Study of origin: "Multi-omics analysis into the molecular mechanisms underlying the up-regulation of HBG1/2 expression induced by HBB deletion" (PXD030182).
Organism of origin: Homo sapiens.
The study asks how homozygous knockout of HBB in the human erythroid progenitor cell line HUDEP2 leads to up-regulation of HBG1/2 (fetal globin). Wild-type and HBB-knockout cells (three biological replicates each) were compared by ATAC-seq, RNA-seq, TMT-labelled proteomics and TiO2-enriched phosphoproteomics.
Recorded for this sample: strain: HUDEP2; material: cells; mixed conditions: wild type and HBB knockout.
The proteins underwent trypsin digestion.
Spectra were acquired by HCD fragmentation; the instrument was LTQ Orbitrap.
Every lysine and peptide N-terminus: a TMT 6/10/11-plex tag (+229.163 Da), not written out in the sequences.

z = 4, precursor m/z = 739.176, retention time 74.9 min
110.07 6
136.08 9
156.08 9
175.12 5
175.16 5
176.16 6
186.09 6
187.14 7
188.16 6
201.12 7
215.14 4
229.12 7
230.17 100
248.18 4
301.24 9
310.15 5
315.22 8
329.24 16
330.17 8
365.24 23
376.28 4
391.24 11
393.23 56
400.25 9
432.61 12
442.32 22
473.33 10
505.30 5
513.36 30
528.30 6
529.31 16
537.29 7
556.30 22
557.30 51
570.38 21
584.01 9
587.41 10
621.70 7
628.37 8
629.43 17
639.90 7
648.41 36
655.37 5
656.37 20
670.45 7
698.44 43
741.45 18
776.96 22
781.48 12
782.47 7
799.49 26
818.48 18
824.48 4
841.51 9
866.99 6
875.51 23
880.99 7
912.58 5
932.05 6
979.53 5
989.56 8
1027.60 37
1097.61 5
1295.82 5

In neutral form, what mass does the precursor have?
That works out to 2952.675 Da: (m/z − 1.00728) × 4.

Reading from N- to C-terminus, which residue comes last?
Lysine, written K.

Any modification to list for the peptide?
Yes, specifically oxidation on M11.

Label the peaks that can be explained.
{"376.28": "y1+ +K", "473.33": "y2+ +P", "629.43": "y3+ +R", "315.22": "y3++", "841.51": "y5+ +PD", "1295.82": "y7+ +PK", "648.41": "y7++", "432.61": "y7+++", "741.45": "y9++ +GE", "776.96": "y10++ +A", "329.24": "b1+ +V", "442.32": "b2+ +L", "513.36": "b3+ +A", "570.38": "b4+ +G", "698.44": "b5+ +Q", "799.49": "b6+ +T", "1027.60": "b8+ +LD", "824.48": "y5-NH3+", "639.90": "y7-NH3++", "781.48": "b6-H2O+", "301.24": "a1+", "670.45": "a5+", "186.09": "int. GQ", "187.14": "int. TL-CO", "201.12": "int. LD-CO", "215.14": "int. TL", "229.12": "int. LD", "330.17": "int. TLD", "230.17": "cleaved tag"}

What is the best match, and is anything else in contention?
VLAGQTLDINM[Oxidation]AGEPKPDRPK
Match confidence: near certain, 99%

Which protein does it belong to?
RNA-binding protein Raly (RALY, Q9UKM9), residues 79 to 99.

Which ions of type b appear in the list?
b1, b2, b3, b4, b5, b6 and b8.